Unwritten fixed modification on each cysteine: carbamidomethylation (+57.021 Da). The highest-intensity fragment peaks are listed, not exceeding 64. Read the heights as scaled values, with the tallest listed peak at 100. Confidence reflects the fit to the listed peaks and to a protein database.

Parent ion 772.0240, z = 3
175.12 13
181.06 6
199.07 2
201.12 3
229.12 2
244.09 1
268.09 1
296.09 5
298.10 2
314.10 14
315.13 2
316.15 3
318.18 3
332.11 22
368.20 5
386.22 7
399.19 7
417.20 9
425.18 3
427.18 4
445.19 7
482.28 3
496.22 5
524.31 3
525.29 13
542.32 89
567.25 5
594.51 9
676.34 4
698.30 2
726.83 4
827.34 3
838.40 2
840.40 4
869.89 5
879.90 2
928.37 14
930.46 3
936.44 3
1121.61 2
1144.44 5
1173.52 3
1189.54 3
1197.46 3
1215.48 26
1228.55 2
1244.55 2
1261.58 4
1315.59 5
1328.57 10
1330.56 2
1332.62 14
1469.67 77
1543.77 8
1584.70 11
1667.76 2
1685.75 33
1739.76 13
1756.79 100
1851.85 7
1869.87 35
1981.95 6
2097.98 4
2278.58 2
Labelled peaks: {"175.12": "y1", "542.32": "y4", "930.46": "y7", "1261.58": "y10", "1332.62": "y11", "1469.67": "y12", "1584.70": "y13", "1685.75": "y14", "1756.79": "y15", "1869.87": "y16", "2097.98": "y18", "332.11": "b3", "445.19": "b4", "524.31": "y4-H2O", "525.29": "y4-NH3", "1173.52": "y9-NH3", "1244.55": "y10-NH3", "1315.59": "y11-NH3", "726.83": "y12-NH3^2+", "1739.76": "y15-NH3", "869.89": "y15-H2O^2+", "1851.85": "y16-H2O", "199.07": "b2-H2O", "314.10": "b3-H2O", "427.18": "b4-H2O", "417.20": "a4", "201.12": "int. DL-CO", "229.12": "int. DL", "316.15": "int. SDL", "368.20": "int. PNR", "425.18": "int. ATDH"}
What it could be:
#1 ESDLIATDHAAMECIDPNRR, near certain, 99%
PTMs: only the fixed ones
Molecular formula: C93H152N30O35S2
Precursor error: +1.0 ppm
Intensity explained: 76%
Cleavages seen: 12 of 19
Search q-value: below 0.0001
Neutral mass: 2313.050 Da

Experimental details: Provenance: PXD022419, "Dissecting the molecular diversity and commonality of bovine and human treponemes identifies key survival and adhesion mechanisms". Sample details: organism: Treponema phagedenis; material: cell pellet. The sample was digested using trypsin. Instrument: Q Exactive.